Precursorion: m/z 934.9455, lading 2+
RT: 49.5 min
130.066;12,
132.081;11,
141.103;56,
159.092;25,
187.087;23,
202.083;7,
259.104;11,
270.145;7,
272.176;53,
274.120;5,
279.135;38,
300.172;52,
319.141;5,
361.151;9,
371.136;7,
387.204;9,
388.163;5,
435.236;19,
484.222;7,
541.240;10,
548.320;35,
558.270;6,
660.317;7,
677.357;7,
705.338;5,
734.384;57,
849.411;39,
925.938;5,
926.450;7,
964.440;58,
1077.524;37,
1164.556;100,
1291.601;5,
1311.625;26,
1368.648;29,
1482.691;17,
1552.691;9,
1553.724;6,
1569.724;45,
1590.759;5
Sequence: LWSNGFSLDDGELRPY (99%)
PTMs: none | Theoretical neutral mass: 1867.8741 Da | Matched intensity: 83% | Protein: UBX domain-containing protein 2B (UBXN2B, Q14CS0) | Taxon: Homo sapiens | Measured neutral mass: 1867.876 Da | Order taken from the database: L1-W2, P15-Y16
Assigned peaks: 1164.556 = y10 | 964.440 = y8 | 734.384 = y6 | 272.176 = a2 | 300.172 = b2 | 1569.724 = y14 | 849.411 = y7 | 279.135 = y2 | 1077.524 = y9 | 548.320 = y4 | 1368.648 = y12 | 1311.625 = y11 | 159.092 = imm. W | 435.236 = y3 | 1482.691 = y13 | 259.104 = internal SNG | 541.240 = b5-NH3 | 387.204 = b3 | 1552.691 = y14-NH3 | 484.222 = b4-NH3 | 677.357 = y5 | 202.083 = internal SN | 558.270 = b5 | 388.163 = internal WSN | 274.120 = internal WS | 705.338 = b6 | 925.938 = prec-H2O++ | 1590.759 = b14 | 319.141 = internal NGF

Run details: Organism: Homo sapiens. Fragmentation: HCD.